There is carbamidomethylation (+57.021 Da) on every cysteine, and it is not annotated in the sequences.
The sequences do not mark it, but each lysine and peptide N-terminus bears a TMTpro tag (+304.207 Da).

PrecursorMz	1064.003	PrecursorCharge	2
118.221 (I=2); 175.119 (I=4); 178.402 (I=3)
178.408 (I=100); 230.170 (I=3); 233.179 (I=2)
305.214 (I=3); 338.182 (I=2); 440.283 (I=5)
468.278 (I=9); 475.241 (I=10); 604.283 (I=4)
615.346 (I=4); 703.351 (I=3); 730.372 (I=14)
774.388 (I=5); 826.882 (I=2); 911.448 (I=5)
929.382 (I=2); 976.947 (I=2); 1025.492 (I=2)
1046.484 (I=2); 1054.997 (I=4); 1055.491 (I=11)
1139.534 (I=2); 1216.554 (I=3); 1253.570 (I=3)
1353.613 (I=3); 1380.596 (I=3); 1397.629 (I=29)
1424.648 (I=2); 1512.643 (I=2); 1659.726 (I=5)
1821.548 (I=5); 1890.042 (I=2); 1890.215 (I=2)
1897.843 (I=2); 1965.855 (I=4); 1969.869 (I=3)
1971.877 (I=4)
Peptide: YFDGSGGNNHAVEHYR, probability 0.99
PTMs: only the fixed ones | Formula: C87[13C]7H132N26[15N]2O29 | Intensity explained: 51% | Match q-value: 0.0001 | Protein: Ubiquitin carboxyl-terminal hydrolase 5 (USP5, P45974) | Location: 223-238 | Species: Homo sapiens | Observed mass: 2125.991 Da | Order taken from the database: G4-S5
Fragment matches:
mz,ion
175.119,y1
338.182,y2
475.241,y3
604.283,y4
703.351,y5
774.388,y6
911.448,y7
1025.492,y8
1139.534,y9
1253.570,y11
1397.629,y13
1512.643,y14
1659.726,y15
468.278,b1
615.346,b2
730.372,b3
1216.554,b9
1353.613,b10
1424.648,b11
826.882,b13++
976.947,b15++
1380.596,y13-NH3
440.283,a1
1054.997,precursor-H2O++
1055.491,precursor-NH3++
305.214,intact tag

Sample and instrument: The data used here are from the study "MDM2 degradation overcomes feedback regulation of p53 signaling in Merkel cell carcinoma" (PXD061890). Organism of origin: Homo sapiens. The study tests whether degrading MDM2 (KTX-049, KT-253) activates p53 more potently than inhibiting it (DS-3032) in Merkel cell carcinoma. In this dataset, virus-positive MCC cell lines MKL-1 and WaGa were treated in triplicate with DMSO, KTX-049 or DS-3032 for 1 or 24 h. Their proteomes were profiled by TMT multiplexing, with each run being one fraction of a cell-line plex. The protease here was trypsin. The instrument in this experiment was Orbitrap Fusion Lumos; ions were fragmented by HCD.